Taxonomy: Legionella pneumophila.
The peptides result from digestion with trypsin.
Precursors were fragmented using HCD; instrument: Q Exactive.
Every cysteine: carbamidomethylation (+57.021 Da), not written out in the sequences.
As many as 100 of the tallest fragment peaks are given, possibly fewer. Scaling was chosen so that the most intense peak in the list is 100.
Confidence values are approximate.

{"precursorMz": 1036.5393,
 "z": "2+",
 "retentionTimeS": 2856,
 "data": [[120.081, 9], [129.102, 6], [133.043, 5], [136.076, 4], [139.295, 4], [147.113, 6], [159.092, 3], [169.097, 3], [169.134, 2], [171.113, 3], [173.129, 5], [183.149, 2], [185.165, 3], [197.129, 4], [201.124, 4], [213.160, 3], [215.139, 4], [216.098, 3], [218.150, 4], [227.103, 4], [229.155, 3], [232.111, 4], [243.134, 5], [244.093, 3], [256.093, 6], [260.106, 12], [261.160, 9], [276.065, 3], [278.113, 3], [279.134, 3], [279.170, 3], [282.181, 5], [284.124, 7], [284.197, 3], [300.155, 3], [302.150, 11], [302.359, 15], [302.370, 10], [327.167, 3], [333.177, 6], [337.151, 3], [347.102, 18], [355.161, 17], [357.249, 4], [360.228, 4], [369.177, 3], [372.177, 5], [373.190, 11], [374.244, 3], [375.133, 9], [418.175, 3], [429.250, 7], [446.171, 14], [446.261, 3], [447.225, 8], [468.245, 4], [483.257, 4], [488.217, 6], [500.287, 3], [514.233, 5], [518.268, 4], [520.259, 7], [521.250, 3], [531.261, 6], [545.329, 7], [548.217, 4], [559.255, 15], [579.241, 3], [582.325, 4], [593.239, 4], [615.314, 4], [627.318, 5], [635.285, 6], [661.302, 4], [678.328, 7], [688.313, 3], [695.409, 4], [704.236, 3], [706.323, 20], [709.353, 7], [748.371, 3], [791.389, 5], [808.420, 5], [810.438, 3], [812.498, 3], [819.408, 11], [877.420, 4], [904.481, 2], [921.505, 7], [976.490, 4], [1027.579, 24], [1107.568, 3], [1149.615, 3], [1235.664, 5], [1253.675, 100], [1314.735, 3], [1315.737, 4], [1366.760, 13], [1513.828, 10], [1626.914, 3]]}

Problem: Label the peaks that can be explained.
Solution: 147.11 (y1+), 218.15 (y2+), 333.18 (y3+), 446.26 (y4+), 545.33 (y5+), 1027.58 (y10+), 1253.68 (y12+), 1366.76 (y13+), 1513.83 (y14+), 1626.91 (y15+), 347.10 (b3+), 446.17 (b4+), 559.26 (b5+), 706.32 (b6+), 819.41 (b7+), 129.10 (y1-H2O+), 201.12 (y2-NH3+), 1235.66 (y12-H2O+), 688.31 (b6-H2O+), 418.18 (a4+), 531.26 (a5+), 678.33 (a6+), 185.17 (internal VL-CO), 213.16 (internal VL), 227.10 (internal PE), 232.11 (internal CV-CO), 260.11 (internal CV), 261.16 (internal LF), 276.07 (internal DC), 300.16 (internal IDA), 360.23 (internal VLF), 373.19 (internal CVL), 374.24 (internal LFL), 375.13 (internal DCV), 483.26 (internal PTGNI), 488.22 (internal DCVL), 520.26 (internal CVLF), 582.33 (internal PTGNIV), 120.08 (imm(F)), 133.04 (imm(C(cam)))

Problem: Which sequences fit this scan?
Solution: ADCVLFLPEPTGNIVIDAK
Confidence: high